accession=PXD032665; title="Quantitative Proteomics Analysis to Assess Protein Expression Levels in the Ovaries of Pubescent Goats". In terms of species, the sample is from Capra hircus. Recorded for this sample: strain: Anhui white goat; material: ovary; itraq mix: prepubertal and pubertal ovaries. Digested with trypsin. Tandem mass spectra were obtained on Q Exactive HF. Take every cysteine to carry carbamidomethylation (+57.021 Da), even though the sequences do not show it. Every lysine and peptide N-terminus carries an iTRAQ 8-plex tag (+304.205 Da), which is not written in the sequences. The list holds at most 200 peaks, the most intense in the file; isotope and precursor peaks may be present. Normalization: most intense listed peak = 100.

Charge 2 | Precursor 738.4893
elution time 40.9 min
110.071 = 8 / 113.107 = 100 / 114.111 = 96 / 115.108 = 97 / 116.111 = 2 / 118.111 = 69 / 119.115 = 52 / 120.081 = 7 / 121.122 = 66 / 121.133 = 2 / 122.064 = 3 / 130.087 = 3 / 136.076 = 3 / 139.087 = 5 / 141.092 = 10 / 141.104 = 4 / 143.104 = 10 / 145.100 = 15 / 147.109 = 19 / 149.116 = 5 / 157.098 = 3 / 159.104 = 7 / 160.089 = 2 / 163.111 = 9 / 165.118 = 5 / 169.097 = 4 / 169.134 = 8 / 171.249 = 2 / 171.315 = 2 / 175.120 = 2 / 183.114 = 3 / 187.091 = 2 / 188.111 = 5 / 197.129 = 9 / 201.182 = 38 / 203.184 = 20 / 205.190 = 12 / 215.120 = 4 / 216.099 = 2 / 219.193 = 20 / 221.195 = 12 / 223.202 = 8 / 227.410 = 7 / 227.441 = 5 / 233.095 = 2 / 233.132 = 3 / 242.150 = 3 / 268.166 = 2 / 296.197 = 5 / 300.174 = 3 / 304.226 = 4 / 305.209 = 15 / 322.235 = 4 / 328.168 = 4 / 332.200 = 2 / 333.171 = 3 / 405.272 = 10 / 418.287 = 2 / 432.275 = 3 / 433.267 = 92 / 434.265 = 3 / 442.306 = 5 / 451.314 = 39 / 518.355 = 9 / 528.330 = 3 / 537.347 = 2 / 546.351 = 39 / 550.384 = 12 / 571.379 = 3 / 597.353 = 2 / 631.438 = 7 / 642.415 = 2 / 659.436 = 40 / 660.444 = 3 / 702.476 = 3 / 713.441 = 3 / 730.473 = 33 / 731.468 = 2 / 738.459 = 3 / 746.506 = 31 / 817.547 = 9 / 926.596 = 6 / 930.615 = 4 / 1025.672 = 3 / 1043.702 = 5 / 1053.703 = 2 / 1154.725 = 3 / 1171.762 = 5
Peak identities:
113.107: reporter
114.111: reporter
115.108: reporter
116.111: reporter
118.111: reporter
119.115: reporter
121.122: reporter
169.097: int AP
169.134: int PV-CO
197.129: int PV
268.166: int APV
296.197: int PVV
305.209: cleaved tag
405.272: a1
433.267: b1
451.314: y1
518.355: a2
546.351: b2
550.384: y2
631.438: a3
642.415: b3-NH3
659.436: b3
660.444: b3 M+1
702.476: a4
713.441: b4-NH3
730.473: b4
746.506: y4
817.547: y5
926.596: b6
930.615: y6
1025.672: b7
1043.702: y7
Putative peptide: QILAPVVK
P(correct): 0.50
Competing matches: QLLAPVVK (0.50)
I/L variants: identical fragment masses.